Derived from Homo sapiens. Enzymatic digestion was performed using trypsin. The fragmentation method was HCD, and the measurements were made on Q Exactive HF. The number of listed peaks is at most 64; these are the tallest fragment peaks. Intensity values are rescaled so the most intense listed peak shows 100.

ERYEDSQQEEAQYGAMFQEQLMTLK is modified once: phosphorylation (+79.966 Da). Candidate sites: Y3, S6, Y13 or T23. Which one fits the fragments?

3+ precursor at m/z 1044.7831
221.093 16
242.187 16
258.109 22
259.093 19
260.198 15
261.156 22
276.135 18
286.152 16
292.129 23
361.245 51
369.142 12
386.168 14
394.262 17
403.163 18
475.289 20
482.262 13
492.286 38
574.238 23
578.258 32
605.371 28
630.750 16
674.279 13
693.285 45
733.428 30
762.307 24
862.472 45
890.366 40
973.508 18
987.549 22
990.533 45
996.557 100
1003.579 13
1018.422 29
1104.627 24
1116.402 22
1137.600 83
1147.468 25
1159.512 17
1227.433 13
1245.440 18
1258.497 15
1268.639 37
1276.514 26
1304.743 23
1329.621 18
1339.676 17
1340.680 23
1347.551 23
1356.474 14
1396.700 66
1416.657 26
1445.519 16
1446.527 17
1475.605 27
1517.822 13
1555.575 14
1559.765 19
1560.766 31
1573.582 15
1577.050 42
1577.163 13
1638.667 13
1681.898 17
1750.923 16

Fits S6, not Y3: b_4 at 578.258 and b_5 at 693.285. b_8 at 1116.402, b_9 at 1245.440 and y_13 at 1559.765 will fit S6 but will not fit Y13. y_3 at 361.245, y_9 at 1137.600 and y_12 at 1396.700 can be matched with the modification on S6, but not with it on T23. The site of modification is S6; the peptide is ERYEDS[Phospho]QQEEAQYGAMFQEQLMTLK.

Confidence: confident, 99%
Fragment ions:
| m/z | ion |
|---|---|
| 1137.600 | y_9 |
| 1396.700 | y_12 |
| 361.245 | y_3 |
| 990.533 | y_8 |
| 693.285 | b_5 |
| 862.472 | y_7 |
| 890.366 | b_7-98 |
| 492.286 | y_4 |
| 1268.639 | y_10 |
| 578.258 | b_4 |
| 1560.766 | y_13 13C |
| 733.428 | y_6 |
| 1018.422 | b_8-98 |
| 605.371 | y_5 |
| 1475.605 | b_12-98 |
| 1276.514 | b_10-98 |
| 1147.468 | b_9-98 |
| 762.307 | b_6-98 |
| 292.129 | QY internal |
| 574.238 | b_9-98(2+) |
| 1340.680 | y_11 13C |
| 1347.551 | b_11-98 |
| 258.109 | QE internal |
| 1116.402 | b_8 |
| 259.093 | EE internal |
| 1559.765 | y_13 |
| 973.508 | y_8-17 |
| 276.135 | FQ internal |
| 1245.440 | b_9 |
| 1446.527 | b_11 13C |
| 1339.676 | y_11 |
| 1445.519 | b_11 |
| 242.187 | y_2-18 |
| 221.093 | YG internal |
| 286.152 | b_2 |
| 260.198 | y_2 |
| 1573.582 | b_12 |
| 386.168 | QQE internal |
| 1555.575 | b_12-18 |
| 1356.474 | b_10-18 |
| 674.279 | b_11-98(2+) |
| 1638.667 | b_13-98 |
| 1227.433 | b_9-18 |